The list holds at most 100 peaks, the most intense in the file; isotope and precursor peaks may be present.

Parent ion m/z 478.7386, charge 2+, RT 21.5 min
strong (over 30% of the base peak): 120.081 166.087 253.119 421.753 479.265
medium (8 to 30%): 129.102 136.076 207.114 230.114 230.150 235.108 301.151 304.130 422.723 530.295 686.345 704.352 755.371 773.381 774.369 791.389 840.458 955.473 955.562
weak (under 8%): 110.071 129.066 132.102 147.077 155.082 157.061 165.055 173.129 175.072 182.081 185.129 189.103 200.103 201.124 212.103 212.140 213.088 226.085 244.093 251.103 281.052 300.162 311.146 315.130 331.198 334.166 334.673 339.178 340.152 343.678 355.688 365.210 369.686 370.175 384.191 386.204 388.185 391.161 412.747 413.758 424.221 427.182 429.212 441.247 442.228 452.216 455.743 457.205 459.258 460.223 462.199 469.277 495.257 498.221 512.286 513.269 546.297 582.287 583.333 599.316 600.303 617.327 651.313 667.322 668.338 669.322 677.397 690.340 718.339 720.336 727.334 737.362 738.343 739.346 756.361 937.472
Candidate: TKTQASSSF
P(correct): 0.99
Calculated mass: 955.4611 Da; Intensity explained: 46%; Bond coverage: 7 of 8; Source protein: 28S rRNA (cytosine(4447)-C(5))-methyltransferase (NOP2, P46087); Position in protein: 668-676; Observed mass: 955.463 Da
Assignments: 120.08 [immonium F], 166.09 [y1], 253.12 [y2], 791.39 [b8], 230.15 [b2], 774.37 [b8-NH3], 773.38 [b8-H2O], 686.35 [b7-H2O], 235.11 [y2-H2O], 704.35 [b7], 301.15 [internal TQA], 230.11 [internal TQ], 530.30 [b5], 617.33 [b6], 388.19 [internal TQAS], 599.32 [b6-H2O], 513.27 [b5-NH3], 212.14 [b2-H2O], 459.26 [b4], 175.07 [internal SS], 157.06 [internal SS-H2O], 498.22 [y5], 147.08 [internal SS-CO], 331.20 [b3], 441.25 [b4-H2O], 340.15 [y3], 427.18 [y4], 212.10 [internal TQ-H2O], 512.29 [b5-H2O], 343.68 [b7-H2O^2], 442.23 [b4-NH3], 727.33 [y7], 600.30 [b6-NH3], 300.16 [b6-H2O^2], 200.10 [internal QA]

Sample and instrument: Source organism: Homo sapiens. The spectra come from peptides that were not subjected to protease digestion. The instrument in this experiment was Orbitrap Ascend.